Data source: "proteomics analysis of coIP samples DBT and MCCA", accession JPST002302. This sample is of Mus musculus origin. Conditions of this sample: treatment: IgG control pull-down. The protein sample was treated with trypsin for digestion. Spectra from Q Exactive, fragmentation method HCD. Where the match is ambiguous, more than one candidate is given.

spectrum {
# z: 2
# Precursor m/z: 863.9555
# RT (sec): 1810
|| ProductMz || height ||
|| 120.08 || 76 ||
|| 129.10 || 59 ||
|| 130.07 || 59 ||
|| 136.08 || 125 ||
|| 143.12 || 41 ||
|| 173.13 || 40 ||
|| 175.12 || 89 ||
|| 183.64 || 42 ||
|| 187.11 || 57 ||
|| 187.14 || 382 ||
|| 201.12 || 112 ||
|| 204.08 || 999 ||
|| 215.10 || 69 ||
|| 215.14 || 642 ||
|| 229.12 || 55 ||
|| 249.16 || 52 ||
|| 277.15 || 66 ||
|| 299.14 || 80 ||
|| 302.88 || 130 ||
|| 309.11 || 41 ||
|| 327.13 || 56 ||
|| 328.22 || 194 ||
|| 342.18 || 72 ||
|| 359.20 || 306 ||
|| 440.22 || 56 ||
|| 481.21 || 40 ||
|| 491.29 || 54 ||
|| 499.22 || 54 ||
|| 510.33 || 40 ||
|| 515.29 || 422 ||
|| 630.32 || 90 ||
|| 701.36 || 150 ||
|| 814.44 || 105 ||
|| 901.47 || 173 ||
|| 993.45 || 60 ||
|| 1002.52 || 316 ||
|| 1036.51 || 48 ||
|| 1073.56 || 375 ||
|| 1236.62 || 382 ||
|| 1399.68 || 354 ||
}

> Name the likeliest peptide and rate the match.
  TLIYYATSLADGVPSR (0.99)

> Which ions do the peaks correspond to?
175.12 → y1+
359.20 → y3+
515.29 → y5+
630.32 → y6+
701.36 → y7+
814.44 → y8+
901.47 → y9+
1002.52 → y10+
1073.56 → y11+
1236.62 → y12+
1399.68 → y13+
215.14 → b2+
328.22 → b3+
491.29 → b4+
342.18 → y3-NH3+
187.14 → a2+
173.13 → int SL-CO
201.12 → int SL
249.16 → int IY-CO
277.15 → int IY
299.14 → int YY-CO
327.13 → int YY
440.22 → int IYY
499.22 → int YYAT
136.08 → Imm-Y

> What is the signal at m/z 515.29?
mz=515.29; ion=y5+; description=the last 5 residues (GVPSR), charge 1+

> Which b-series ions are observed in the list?
b2, b3 and b4.

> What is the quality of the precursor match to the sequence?
Error +1.6 ppm vs. calculated m/z 863.9542.